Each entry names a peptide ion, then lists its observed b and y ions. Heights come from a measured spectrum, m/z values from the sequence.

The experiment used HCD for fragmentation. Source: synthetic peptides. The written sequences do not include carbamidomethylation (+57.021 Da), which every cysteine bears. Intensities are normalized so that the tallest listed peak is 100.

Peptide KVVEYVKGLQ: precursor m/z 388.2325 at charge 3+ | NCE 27
147.076  69 = y1+
228.171  33 = b2+
228.644  3 = b4++
260.160  9 = y2+
272.676  3 = y5++
317.182  7 = y3+
327.239  52 = b3+
354.208  3 = y6++
423.758  3 = b7++
445.277  100 = y4+
452.269  38 = b8++
456.282  76 = b4+
508.811  38 = b9++
544.345  48 = y5+
619.345  76 = b5+
707.409  14 = y6+
718.413  47 = b6+
846.508  12 = b7+
903.530  5 = b8+

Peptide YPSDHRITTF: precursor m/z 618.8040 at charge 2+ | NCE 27
166.086  9 = y1+
261.123  7 = b2+
267.134  6 = y2+
348.155  2 = b3+
368.182  2 = y3+
387.716  1 = y6++
435.217  2 = b7++
445.230  2 = y7++
463.182  9 = b4+
485.741  8 = b8++
488.746  12 = y8++
536.265  11 = b9++
537.272  100 = y9++
600.241  3 = b5+
637.367  4 = y5+
756.342  3 = b6+
774.426  23 = y6+
869.426  4 = b7+
889.453  7 = y7+
970.474  3 = b8+
976.485  34 = y8+
1071.522  1 = b9+
1073.537  9 = y9+

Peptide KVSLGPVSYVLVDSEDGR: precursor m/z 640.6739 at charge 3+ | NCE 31
175.119  2 = y1+
232.140  38 = y2+
347.167  14 = y3+
384.734  2 = b8++
389.172  1 = y7++
428.287  6 = b4+
466.266  5 = b9++
476.210  9 = y4+
485.308  8 = b5+
515.800  1 = b10++
563.242  51 = y5+
678.269  100 = y6+
681.429  9 = b7+
768.461  16 = b8+
777.337  70 = y7+
787.427  1 = b15++
890.421  51 = y8+
931.525  33 = b9+
989.490  7 = y9+
1030.593  28 = b10+
1143.677  9 = b11+

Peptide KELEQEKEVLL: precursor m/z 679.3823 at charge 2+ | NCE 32
132.102  11 = y1+
245.186  63 = y2+
258.145  23 = b2+
371.229  28 = b3+
443.237  4 = b7++
494.271  5 = y8++
500.271  17 = b4+
507.759  57 = b8++
557.293  100 = b9++
601.392  9 = y5+
613.835  65 = b10++
615.335  3 = y10++
628.330  21 = b5+
730.435  4 = y6+
757.373  52 = b6+
858.493  8 = y7+
885.468  33 = b7+
987.536  12 = y8+
1014.510  33 = b8+
1100.620  13 = y9+
1113.579  69 = b9+
1226.663  8 = b10+
1229.662  11 = y10+

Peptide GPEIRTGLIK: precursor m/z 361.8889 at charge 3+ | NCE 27
147.113  37 = y1+
155.081  22 = b2+
260.197  9 = y2+
277.158  1 = b5++
284.124  4 = b3+
327.682  3 = b6++
344.229  6 = y6++
400.771  43 = y7++
430.302  2 = y4+
465.293  100 = y8++
513.819  12 = y9++
531.350  3 = y5+
687.451  2 = y6+
711.378  2 = b7+
824.462  7 = b8+

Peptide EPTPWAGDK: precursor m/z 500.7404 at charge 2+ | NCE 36
147.113  24 = y1+
227.103  3 = b2+
262.140  13 = y2+
319.161  45 = y3+
337.169  48 = y6++
387.693  3 = y7++
390.198  100 = y4+
576.278  61 = y5+
673.330  99 = y6+
774.378  19 = y7+

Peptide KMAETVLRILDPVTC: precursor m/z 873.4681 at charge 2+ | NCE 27
179.048  21 = y1+
260.143  7 = b2+
280.096  86 = y2+
460.222  3 = b4+
476.217  100 = y4+
591.244  24 = y5+
635.863  24 = b11++
660.339  7 = b6+
684.389  10 = b12++
733.924  48 = b13++
773.423  3 = b7+
784.447  48 = b14++
929.524  7 = b8+
973.514  7 = y8+
1042.608  7 = b9+
1086.598  7 = y9+
1155.692  28 = b10+
1185.666  3 = y10+
1270.719  83 = b11+
1286.714  7 = y11+
1415.756  3 = y12+
1466.840  24 = b13+
1486.793  10 = y13+
1617.834  7 = y14+

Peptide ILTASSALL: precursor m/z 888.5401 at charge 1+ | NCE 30
132.102  6 = y1+
227.175  85 = b2+
245.186  40 = y2+
328.223  79 = b3+
399.260  34 = b4+
486.292  26 = b5+
490.287  9 = y5+
573.324  23 = b6+
644.361  100 = b7+
757.445  23 = b8+

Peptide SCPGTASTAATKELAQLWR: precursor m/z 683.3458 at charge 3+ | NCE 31
175.119  5 = y1+
248.070  30 = b2+
361.198  3 = y2+
474.282  3 = y3+
572.827  3 = y9++
602.341  4 = y4+
643.864  1 = y11++
673.378  9 = y5+
694.388  3 = y12++
737.904  7 = y13++
773.423  10 = y14++
786.462  9 = y6+
823.947  8 = y15++
852.457  18 = y16++
900.984  100 = y17++
915.505  12 = y7+
1043.600  7 = y8+
1144.647  10 = y9+
1215.684  8 = y10+
1286.722  6 = y11+
1387.769  4 = y12+
1474.801  1 = y13+

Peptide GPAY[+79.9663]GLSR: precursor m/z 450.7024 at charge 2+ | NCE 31
155.081  37 = b2+
175.119  9 = y1+
226.119  18 = b3+
262.151  10 = y2+
373.665  4 = y6++
375.235  4 = y3+
422.192  90 = y7++
432.257  38 = y4+
469.148  5 = b4+
639.254  1 = b6+
675.286  52 = y5+
746.323  100 = y6+
843.376  1 = y7+

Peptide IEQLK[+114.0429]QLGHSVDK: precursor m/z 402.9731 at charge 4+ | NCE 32
147.113  79 = y1+
243.134  47 = b2+
262.140  76 = y2+
293.153  43 = y5++
321.664  27 = y6++
361.208  23 = y3+
371.193  53 = b3+
378.206  35 = y7++
448.240  85 = y4+
484.277  27 = b4+
563.304  20 = y9++
585.299  32 = y5+
619.846  10 = y10++
642.321  100 = y6+
755.405  54 = y7+
883.463  32 = y8+

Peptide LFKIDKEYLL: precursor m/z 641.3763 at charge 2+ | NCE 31
132.102  39 = y1+
245.186  54 = y2+
261.160  52 = b2+
389.255  22 = b3+
502.339  38 = b4+
511.300  100 = y8++
519.287  60 = b8++
575.829  23 = b9++
584.834  31 = y9++
617.366  26 = b5+
665.387  25 = y5+
780.414  47 = y6+
874.503  26 = b7+
893.498  84 = y7+
1021.593  91 = y8+